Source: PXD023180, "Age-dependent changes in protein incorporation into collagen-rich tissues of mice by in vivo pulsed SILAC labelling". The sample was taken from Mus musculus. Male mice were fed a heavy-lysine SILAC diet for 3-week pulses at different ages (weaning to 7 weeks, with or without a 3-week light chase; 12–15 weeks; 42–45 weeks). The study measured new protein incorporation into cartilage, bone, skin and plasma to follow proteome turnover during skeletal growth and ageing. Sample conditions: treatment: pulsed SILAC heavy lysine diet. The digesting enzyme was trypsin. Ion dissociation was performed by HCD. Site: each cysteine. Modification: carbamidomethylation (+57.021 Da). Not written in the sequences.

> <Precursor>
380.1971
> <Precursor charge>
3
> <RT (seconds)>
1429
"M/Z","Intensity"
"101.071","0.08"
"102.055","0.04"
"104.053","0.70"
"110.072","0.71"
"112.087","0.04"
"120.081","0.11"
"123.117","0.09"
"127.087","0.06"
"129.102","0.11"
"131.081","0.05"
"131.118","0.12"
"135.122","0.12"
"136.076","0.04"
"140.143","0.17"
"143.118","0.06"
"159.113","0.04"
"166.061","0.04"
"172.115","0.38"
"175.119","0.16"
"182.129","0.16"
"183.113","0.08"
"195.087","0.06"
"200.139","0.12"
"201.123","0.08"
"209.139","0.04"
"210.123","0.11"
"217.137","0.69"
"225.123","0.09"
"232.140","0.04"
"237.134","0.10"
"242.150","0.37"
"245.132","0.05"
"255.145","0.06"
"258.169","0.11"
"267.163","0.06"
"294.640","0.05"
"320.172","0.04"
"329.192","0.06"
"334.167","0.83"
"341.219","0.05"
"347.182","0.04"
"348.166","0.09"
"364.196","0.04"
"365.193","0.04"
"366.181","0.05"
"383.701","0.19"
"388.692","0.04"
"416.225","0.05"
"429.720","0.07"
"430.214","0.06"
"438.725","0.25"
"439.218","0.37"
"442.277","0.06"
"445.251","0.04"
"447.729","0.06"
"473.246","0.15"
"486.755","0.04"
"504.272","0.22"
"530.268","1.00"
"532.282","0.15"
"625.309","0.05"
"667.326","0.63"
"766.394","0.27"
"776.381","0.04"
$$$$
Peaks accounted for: imm. Q = 101.07, imm. M = 104.05, imm. H = 110.07, imm. R-NH3 = 112.09, y(1) = 175.12, HG internal = 195.09, VH-CO internal = 209.14, a(2) = 217.14, VH internal = 237.13, LQ internal = 242.15, b(2) = 245.13, y(2)-NH3 = 255.15, y(3) = 329.19, y(7)++ = 334.17, LQV internal = 341.22, QVH internal = 365.19, y(8)++ = 383.70, y(4) = 416.23, y(9)-H2O++ = 438.73, y(9)-NH3++ = 439.22, y(9)++ = 447.73, y(5) = 473.25, y(10)++ = 504.27, y(6) = 530.27, y(7) = 667.33, y(8) = 766.39
Top hit: MLQVHGGSGPR
Chance of being right: 0.99
Not ruled out: nothing close
Mods: none; Error: -1.6 ppm; Cleavages seen: 9 of 10; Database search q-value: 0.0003; Neutral mass: 1137.569 Da; Stretches of unproven order: G9-P10